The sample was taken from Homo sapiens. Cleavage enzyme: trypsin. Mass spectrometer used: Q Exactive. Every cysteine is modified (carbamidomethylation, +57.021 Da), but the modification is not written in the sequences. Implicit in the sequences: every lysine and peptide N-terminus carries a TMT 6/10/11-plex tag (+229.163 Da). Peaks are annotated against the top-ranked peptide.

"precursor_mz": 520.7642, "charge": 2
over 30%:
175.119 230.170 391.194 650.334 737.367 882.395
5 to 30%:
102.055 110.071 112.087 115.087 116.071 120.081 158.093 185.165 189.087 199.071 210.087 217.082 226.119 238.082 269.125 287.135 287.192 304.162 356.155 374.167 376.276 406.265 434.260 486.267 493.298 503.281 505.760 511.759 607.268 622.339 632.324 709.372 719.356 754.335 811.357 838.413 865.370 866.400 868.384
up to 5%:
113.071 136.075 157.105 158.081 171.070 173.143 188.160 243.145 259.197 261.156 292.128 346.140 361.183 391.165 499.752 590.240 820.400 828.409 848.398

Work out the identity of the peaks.
175.119  y1
304.162  y2
391.194  y3
607.268  y5
754.335  y6
287.192  b1
434.260  b2
650.334  b4
737.367  b5
158.093  y1-NH3
287.135  y2-NH3
374.167  y3-NH3
590.240  y5-NH3
503.281  b3-H2O
632.324  b4-H2O
719.356  b5-H2O
848.398  b6-H2O
259.197  a1
406.265  a2
493.298  a3
622.339  a4
709.372  a5
511.759  precursor-H2O^2+
189.087  SE-CO internal
199.071  SE-H2O internal
217.082  SE internal
102.055  immonium E
112.087  immonium R-NH3
120.081  immonium F
230.170  whole tag

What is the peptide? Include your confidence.
GFSESER
ID confidence: 0.98

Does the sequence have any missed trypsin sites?
Missed sites: 0.

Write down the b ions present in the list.
b1, b2, b4 and b5.

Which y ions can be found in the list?
y1, y2, y3, y5 and y6.